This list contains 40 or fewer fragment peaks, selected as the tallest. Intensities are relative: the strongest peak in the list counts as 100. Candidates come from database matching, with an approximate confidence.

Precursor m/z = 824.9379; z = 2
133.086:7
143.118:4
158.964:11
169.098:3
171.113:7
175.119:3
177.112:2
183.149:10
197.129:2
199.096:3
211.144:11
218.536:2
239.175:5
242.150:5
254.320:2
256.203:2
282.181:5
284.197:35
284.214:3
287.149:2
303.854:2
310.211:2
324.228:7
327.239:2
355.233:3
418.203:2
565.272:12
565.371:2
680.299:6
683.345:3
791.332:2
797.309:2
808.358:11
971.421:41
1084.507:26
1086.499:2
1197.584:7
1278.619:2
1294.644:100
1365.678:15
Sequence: GLIAPLLYQDFNER (confidence 0.99)
Formula: C76H117N19O22
Theoretical neutral mass: 1647.8621 Da
Mass error: -0.5 ppm
Taxon: Candidatus Nitrosocaldus
Observed mass: 1647.861 Da
Peak identities: 143.118: a2, 169.098: int(AP), 171.113: b2, 175.119: y1, 183.149: int(PL-CO), 211.144: int(PL), 256.203: a3, 282.181: int(IAP), 284.197: b3, 324.228: int(PLL), 327.239: a4, 355.233: b4, 418.203: y3, 565.272: y4, 565.371: b6, 680.299: y5, 683.345: y11(2+), 791.332: y6-NH3, 808.358: y6, 971.421: y7, 1084.507: y8, 1197.584: y9, 1294.644: y10, 1365.678: y11

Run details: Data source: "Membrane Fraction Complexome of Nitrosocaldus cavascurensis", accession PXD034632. The sample material stems from Candidatus Nitrosocaldus cavascurensis. The proteins were cleaved with trypsin. Note that the instrument was Q Exactive HF. The software merged each recognised isotope cluster into one peak at charge 1.